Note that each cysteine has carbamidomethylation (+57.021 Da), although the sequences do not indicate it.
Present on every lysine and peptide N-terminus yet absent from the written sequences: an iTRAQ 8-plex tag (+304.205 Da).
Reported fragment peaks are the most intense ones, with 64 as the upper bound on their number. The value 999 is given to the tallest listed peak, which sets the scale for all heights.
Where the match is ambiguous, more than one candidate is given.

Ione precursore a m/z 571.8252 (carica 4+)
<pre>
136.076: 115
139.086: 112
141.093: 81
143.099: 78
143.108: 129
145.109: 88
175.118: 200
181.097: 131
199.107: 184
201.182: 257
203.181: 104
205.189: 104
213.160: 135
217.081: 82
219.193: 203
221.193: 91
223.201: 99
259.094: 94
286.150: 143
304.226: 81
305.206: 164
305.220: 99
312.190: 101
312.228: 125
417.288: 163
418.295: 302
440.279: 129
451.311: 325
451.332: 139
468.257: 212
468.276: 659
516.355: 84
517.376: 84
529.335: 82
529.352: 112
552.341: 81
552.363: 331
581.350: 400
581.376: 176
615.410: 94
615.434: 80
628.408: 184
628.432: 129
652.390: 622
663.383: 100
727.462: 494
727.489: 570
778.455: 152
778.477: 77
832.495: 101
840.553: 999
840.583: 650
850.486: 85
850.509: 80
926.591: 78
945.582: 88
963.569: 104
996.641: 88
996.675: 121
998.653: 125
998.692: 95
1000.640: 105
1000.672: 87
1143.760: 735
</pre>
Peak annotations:
136.076	Imm-Y
312.190	internal-PTI
440.279	a1
451.311	y1
468.276	b1
552.363	y2
581.350	b2
652.390	b3
663.383	y3-18
778.455	y4
832.495	b5-18
850.509	b5
945.582	b6-18
963.569	b6
Likeliest peptide: YIAPTILTDVDPETK
Reliability: confident
Modified residues: only the fixed ones; Chemical formula: C90[13C]14H170N22[15N]2O32; Error: -4.7 ppm; Bonds covered: 8 of 14; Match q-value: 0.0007; From protein: Aldehyde dehydrogenase (ALDH3A2, A0ABI7XY13); Location: 312-326; Organism: Felis catus; Neutral mass: 2283.272 Da; Order not fixed by the main ion series: P4-T5, L7-D11, P12-E13

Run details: The origin of the sample is Felis catus. Sample conditions: time: 7 days post-infection. Digestion was done with trypsin. Instrument for these spectra: TripleTOF 5600.